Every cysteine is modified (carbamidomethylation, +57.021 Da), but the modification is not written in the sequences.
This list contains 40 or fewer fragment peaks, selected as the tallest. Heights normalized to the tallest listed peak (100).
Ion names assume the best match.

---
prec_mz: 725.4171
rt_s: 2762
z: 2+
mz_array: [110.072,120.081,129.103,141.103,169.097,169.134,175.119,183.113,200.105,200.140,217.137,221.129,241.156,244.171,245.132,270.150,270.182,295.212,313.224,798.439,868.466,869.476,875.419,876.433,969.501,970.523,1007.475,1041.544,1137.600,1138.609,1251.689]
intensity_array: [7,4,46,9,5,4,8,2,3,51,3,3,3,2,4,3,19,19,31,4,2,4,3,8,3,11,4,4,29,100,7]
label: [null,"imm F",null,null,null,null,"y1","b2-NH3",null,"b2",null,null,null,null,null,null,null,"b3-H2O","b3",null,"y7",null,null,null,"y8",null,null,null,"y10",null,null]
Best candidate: AKIPATAFYIAQR (confidence 0.90)
Modifications: none
Elemental formula: C68H108N18O17
Error: +3.9 ppm
Explained intensity: 37%
Cleavages seen: 5 of 12
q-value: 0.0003
Stretches of unproven order: A1-K2, P4-A5, A7-Q12

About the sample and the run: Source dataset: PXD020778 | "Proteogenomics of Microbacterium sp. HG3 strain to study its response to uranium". The biological source of the sample is Microbacterium sp. Conditions of this sample: strain: HG3. Protease used: trypsin. Measurements were performed with Q Exactive HF as the instrument.